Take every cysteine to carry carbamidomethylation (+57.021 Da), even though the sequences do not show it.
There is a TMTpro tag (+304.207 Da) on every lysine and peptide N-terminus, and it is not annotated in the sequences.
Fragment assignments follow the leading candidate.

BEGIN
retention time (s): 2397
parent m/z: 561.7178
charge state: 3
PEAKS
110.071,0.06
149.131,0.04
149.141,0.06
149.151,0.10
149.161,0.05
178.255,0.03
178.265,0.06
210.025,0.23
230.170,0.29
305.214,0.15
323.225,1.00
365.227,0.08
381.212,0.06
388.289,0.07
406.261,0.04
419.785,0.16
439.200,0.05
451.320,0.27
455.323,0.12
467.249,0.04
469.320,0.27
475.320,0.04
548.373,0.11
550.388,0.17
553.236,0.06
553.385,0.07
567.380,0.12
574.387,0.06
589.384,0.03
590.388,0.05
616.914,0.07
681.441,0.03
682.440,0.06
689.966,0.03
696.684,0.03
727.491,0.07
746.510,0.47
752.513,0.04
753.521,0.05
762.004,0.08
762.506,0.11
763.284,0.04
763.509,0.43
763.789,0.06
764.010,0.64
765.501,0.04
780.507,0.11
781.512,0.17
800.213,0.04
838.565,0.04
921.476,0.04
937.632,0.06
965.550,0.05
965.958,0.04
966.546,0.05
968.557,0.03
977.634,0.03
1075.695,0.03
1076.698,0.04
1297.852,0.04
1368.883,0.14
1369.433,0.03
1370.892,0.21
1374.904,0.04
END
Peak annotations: y1 +K 451.32 | y2 +V 550.39 | y4 +PV 746.51 | b1 +T 406.26 | b2 +K 838.57 | b2++ 419.79 | b3 +V 937.63 | b3++ 469.32 | b5++ +PV 567.38 | b6++ +V 616.91 | cleaved tag 305.21
Candidate: TKVPVVK
Confidence: 0.99
Also possible: nothing close
PTMs: only the fixed ones
Formula: C60[13C]21H142N12[15N]6O18
Matched intensity: 25%
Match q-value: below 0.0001
Protein match: Ankyrin repeat domain-containing protein 1 (Ankrd1, Q9CR42)
Location: 102-108
Organism: Mus musculus
Measured neutral mass: 1682.132 Da
Order taken from the database: P4-V5

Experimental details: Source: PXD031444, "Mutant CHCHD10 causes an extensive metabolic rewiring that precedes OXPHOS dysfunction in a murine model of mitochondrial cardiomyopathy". Source organism: Mus musculus. Sample conditions: material: heart. The sample was digested using trypsin. Fragmentation: HCD; instrument: Orbitrap Fusion Lumos.